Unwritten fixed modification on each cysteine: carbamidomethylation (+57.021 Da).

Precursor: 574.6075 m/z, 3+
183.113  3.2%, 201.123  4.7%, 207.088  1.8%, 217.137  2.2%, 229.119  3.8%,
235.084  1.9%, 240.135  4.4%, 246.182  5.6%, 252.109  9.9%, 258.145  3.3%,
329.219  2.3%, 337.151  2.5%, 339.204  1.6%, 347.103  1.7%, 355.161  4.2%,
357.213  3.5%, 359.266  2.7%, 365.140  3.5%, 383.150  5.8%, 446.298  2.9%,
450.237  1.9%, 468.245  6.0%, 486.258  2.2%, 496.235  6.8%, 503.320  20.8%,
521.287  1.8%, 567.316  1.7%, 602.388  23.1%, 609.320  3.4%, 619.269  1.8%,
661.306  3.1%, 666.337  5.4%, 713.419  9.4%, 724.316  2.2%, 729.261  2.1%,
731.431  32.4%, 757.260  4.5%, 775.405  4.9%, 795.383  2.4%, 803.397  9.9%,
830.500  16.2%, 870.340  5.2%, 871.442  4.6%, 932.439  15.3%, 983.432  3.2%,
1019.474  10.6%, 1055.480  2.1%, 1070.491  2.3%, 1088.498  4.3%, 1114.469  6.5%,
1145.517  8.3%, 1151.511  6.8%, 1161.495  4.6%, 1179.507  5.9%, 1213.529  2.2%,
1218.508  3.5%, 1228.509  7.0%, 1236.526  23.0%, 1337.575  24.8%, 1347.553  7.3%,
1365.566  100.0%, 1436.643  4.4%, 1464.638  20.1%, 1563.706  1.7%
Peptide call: [Acetyl]-M[Oxidation]IINHNMSAMFAQR
How sure: very low
Runners-up: [Acetyl]-MIINHNMSAM[Oxidation]FAQR, very low; [Acetyl]-MIINHNM[Oxidation]SAMFAQR, very low
The fragments leave the site open.
Precursor neutral mass: 1720.801 Da
Explained peaks for the first candidate: 521.287 (y4); 1055.480 (y9); 1070.491 (b9)
Probably co-isolated: HNMILGHESCGEVVEVGSLVK [z=4] - 246.182 (y2); 252.109 (b2); 359.266 (y3); 383.150 (b3); 446.298 (y4); 496.235 (b4); 503.320 (y5); 602.388 (y6); 609.320 (b5); 666.337 (b6); 731.431 (y7); 803.397 (b7); 830.500 (y8); 932.439 (b8); 1019.474 (b9); 1179.507 (b10); 1236.526 (b11); 1365.566 (b12); 1464.638 (b13); 1563.706 (b14)

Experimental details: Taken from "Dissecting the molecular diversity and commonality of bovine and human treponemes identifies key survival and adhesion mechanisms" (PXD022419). Sample conditions: organism: Treponema phagedenis; material: cell pellet. Digestion enzyme: trypsin. Spectra were acquired on Q Exactive.